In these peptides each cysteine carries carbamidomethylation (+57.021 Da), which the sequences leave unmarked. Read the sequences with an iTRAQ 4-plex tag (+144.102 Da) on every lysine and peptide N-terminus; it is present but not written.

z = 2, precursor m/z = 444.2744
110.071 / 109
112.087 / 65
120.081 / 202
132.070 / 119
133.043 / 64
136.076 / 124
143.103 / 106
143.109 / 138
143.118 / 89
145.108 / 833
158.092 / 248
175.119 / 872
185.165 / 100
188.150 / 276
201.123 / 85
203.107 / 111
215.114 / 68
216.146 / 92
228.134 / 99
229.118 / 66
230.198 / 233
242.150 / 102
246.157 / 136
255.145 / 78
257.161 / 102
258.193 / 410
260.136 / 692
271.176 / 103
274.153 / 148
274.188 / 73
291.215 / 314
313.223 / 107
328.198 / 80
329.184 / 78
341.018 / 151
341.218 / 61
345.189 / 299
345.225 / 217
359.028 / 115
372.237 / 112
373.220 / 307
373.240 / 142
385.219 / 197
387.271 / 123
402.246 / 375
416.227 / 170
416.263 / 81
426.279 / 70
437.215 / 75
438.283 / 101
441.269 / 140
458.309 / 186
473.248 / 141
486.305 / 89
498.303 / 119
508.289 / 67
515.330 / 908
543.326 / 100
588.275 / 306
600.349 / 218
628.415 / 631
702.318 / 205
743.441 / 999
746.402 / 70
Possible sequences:
* DLIGGLR	0.70
* DILGGIR	0.25
Peak assignments (best match):
ion	m/z
imm(R-17)	112.09
whole tag	145.11
y1-17	158.09
y1	175.12
internal IGG	228.13
b1	260.14
y2-17	271.18
y3-17	328.20
internal LIGG	341.22
y3	345.23
b2	373.22
y4-17	385.22
y4	402.25
a3	458.31
b3	486.31
y5-17	498.30
y5	515.33
b4	543.33
b5	600.35
y6	628.42

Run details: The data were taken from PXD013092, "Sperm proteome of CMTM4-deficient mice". The sample was taken from Mus musculus. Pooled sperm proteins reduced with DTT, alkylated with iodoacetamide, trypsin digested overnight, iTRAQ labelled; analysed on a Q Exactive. The sample: material: sperm; itraq mix: Cmtm4 knockout and wild type. Protein cleavage by trypsin. Data were collected on Q Exactive.